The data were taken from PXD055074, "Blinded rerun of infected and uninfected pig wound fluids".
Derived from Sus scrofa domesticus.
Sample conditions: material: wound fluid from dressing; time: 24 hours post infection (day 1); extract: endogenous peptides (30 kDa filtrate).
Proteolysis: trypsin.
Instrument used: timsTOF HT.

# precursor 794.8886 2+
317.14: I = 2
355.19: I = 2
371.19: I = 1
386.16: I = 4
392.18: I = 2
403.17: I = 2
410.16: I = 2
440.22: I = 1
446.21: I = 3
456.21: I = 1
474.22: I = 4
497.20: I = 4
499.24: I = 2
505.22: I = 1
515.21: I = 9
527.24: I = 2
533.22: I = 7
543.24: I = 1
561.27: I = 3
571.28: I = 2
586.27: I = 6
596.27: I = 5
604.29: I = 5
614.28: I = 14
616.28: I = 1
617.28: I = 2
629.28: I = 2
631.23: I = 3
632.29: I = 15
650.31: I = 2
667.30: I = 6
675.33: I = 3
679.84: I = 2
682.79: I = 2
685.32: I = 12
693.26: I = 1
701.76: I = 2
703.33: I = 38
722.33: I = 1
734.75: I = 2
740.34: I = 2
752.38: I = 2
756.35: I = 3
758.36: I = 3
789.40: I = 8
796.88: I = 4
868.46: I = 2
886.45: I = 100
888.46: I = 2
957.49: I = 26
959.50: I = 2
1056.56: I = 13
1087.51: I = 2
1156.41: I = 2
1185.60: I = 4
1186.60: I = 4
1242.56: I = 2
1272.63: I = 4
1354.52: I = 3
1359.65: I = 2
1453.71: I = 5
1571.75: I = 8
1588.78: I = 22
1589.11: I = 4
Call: SAASSEVAPPETDISK (prob. 99%)
Modifications: none
Calculated mass: 1587.7628 Da
Precursor error: -0.1 ppm
Share of listed intensity explained: 71%
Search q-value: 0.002
Measured neutral mass: 1587.763 Da
Order not fixed by the main ion series: S1-A3, P10-D13, I14-K16
Ion assignments: y8+ = 886.45 | b8+ = 703.33 | y9+ = 957.49 | prec+ = 1588.78 | b7+ = 632.29 | b7-H2O+ = 614.28 | y10+ = 1056.56 | b8-H2O+ = 685.32 | b6-H2O+ = 515.21 | y7+ = 789.40 | b6+ = 533.22 | b5-H2O+ = 386.16 | y12+ = 1272.63 | y11+ isotope = 1186.60 | y11+ = 1185.60 | y6-NH3+ = 675.33 | b4+ = 317.14 | y13+ = 1359.65 | b13+ = 1242.56